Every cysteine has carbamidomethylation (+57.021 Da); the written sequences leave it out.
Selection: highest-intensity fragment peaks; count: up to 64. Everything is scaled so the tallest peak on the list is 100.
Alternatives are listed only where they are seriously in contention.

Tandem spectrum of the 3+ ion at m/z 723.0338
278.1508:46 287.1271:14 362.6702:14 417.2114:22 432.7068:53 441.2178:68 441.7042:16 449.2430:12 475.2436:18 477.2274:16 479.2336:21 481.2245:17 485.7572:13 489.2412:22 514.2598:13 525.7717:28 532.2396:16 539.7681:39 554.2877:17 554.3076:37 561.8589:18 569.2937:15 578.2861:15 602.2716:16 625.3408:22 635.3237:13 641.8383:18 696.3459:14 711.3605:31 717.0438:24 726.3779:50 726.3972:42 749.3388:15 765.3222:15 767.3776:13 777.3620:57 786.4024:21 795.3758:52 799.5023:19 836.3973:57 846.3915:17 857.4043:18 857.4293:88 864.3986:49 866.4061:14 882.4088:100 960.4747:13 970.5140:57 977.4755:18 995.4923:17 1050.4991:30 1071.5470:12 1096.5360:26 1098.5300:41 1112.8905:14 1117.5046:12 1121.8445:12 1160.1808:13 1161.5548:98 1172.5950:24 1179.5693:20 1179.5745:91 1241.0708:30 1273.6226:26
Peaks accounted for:
y2 +MK	278.1508
y3 +Y	441.2178
y4 +L	554.3076
y5 +A	625.3408
y6 +T	726.3779
y7 +M	857.4293
y8 +I	970.5140
y8 2+	485.7572
y9 +T	1071.5470
y10 +T	1172.5950
y18 2+	977.4755
b5	479.2336
b8 2+ +ASS	362.6702
b9 +A	795.3758
b10 +S	882.4088
b10 2+	441.7042
b11 +L	995.4923
b12 +T	1096.5360
y10-NH3 2+	578.2861
b9-H2O	777.3620
b10-H2O	864.3986
b10-H2O 2+	432.7068
b11-H2O 2+	489.2412
b12-H2O 2+	539.7681
b13-H2O	1179.5745
a9	767.3776
parent-H2O 3+	717.0438
Peptide: VGGHQASSASLTTIMTALYMK
Posterior probability: 99%
Theoretical neutral mass: 2166.0813 Da | Precursor mass error: -0.8 ppm | Bond coverage: 14 of 20 | Protein: Pyruvate dehydrogenase E1 component (CCNA_01263, A0A0H3C7Q0) | Organism: Caulobacter vibrioides | Order taken from the database: V1-G3, H4-Q5, A6-S8, M20-K21

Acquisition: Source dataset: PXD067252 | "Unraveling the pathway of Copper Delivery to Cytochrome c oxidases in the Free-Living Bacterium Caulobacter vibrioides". Organism(s): Caulobacter vibrioides NA1000. The sample: strain: NA1000; material: whole cells. The digest was prepared with trypsin. The spectra were recorded on timsTOF Pro.